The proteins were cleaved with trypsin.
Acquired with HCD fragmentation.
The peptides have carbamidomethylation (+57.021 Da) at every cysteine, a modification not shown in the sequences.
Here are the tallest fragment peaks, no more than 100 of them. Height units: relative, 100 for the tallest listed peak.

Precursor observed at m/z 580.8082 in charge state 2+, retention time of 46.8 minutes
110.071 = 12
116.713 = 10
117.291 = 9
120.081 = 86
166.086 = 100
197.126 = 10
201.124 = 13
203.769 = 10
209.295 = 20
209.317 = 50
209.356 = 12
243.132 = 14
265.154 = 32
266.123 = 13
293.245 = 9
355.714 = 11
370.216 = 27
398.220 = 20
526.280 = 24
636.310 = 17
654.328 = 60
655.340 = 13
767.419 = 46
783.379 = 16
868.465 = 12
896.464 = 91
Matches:
#1 IFHQQLEVF [secure]
Modified residues: none; Formula: C56H81N13O14; Error: -0.6 ppm; Share of listed intensity explained: 69%; Backbone bonds with an ion: 6 of 8; Specificity: one end was not made by the enzyme; Residues the ladder does not order: I1-H3
Peak assignments: 166.09 is y1, 896.46 is b7, 120.08 is imm. F, 654.33 is b5, 767.42 is b6, 265.15 is y2, 526.28 is b4, 398.22 is b3, 243.13 is int(LE), 266.12 is int(HQ), 868.47 is a7, 110.07 is imm. H